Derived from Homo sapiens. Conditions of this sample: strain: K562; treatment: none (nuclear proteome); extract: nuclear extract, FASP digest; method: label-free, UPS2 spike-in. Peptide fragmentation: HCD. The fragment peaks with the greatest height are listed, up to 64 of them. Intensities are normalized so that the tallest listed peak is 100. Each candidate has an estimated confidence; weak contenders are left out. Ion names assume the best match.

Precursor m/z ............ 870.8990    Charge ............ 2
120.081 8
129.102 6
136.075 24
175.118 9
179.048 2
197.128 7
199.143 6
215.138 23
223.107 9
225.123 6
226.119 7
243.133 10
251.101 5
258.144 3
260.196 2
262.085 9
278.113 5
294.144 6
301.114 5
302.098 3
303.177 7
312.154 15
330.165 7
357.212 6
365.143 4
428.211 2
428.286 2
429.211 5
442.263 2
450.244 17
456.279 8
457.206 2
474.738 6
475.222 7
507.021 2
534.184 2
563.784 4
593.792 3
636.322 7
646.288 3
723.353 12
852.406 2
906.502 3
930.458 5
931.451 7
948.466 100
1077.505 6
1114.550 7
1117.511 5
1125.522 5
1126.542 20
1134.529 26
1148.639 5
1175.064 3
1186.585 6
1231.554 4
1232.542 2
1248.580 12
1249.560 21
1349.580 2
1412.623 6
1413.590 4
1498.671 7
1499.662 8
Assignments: 948.466 -> y7 | 1134.529 -> y9 | 136.075 -> imm. Y | 215.138 -> a2 | 450.244 -> y3 | 312.154 -> b3-H2O | 723.353 -> y5 | 1248.580 -> y10 | 243.133 -> b2 | 223.107 -> int SY-CO | 175.118 -> y1 | 120.081 -> imm. F | 1499.662 -> y12 isotope | 330.165 -> b3 | 1498.671 -> y12 | 475.222 -> b4-H2O | 303.177 -> y2 | 636.322 -> y4 | 226.119 -> int PQ | 225.123 -> b2-H2O | 1077.505 -> y8 | 474.738 -> y7++ | 930.458 -> y7-H2O | 1117.511 -> y9-NH3 | 251.101 -> int SY | 278.113 -> int YN | 301.114 -> int NGE | 1231.554 -> y10-NH3 | 365.143 -> int SYN | 646.288 -> b6-H2O
Matches:
  EISYNGEPQSWFQR: very strong, 99%
Mods: none; Chemical formula: C78H109N21O25; Precursor error: -4.0 ppm; Intensity explained: 68%; Backbone bonds with an ion: 11 of 13; Source protein: DNA (cytosine-5)-methyltransferase 1 (DNMT1, P26358); Protein's organism: Homo sapiens; Observed mass: 1739.783 Da; Order not shown by the fragments: E1-I2, P8-Q9